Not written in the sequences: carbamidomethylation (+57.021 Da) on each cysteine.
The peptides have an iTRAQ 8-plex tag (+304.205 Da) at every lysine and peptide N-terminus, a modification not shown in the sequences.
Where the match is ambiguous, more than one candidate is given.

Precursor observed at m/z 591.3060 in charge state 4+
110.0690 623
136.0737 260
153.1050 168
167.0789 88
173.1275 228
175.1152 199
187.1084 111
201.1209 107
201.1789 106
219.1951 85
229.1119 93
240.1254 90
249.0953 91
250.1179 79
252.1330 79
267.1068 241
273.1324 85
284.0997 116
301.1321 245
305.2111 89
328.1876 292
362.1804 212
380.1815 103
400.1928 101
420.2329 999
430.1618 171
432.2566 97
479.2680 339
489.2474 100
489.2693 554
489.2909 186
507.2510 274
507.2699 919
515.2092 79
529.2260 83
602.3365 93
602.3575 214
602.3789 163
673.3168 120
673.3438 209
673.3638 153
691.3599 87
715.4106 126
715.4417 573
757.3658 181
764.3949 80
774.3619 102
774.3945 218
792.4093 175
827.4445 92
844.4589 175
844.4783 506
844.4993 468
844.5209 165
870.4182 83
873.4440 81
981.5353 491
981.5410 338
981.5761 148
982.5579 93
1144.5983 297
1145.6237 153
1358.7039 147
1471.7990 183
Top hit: DSPSTVLDVYHELIGSGLR
Match confidence: 99%
Modifications: only the fixed ones
Molecular formula: C97[13C]7H168N27[15N]O34
Explained intensity: 65%
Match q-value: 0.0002
Stretches of unproven order: P3-S4, D8-V9, S16-L18
Peak identities: {"immonium H": 110.0690, "immonium Y": 136.0737, "int(TV-CO)": 173.1275, "y1": 175.1152, "int(TV)": 201.1209, "int(HE-H2O)": 249.0953, "int(HE)": 267.1068, "int(YH-CO)": 273.1324, "int(YH)": 301.1321, "whole tag": 305.2111, "y3-NH3": 328.1876, "int(VYH)": 400.1928, "b1": 420.2329, "y4": 432.2566, "a2": 479.2680, "b2-H2O": 489.2474, "y5": 489.2693, "b2": 507.2699, "y6": 602.3575, "b4-H2O": 673.3438, "b4": 691.3599, "y7": 715.4417, "a5": 764.3949, "b5-H2O": 774.3945, "b5": 792.4093, "y8-NH3": 827.4445, "y8": 844.4783, "b6-H2O": 873.4440, "y9": 981.5410, "y9 isotope": 982.5579, "y10": 1144.5983, "y12": 1358.7039, "y13": 1471.7990}

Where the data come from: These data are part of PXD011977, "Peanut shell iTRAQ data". Material from Arachis hypogaea was analysed. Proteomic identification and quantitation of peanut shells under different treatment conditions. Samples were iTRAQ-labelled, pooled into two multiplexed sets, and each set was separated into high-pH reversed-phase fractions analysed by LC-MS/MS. Recorded for this sample: run type: fraction series; material: shell; extract: high-pH reversed-phase peptide fraction; itraq channels: mixed treatment conditions. Peptides were produced with trypsin as the protease. The measurements were made on TripleTOF 5600.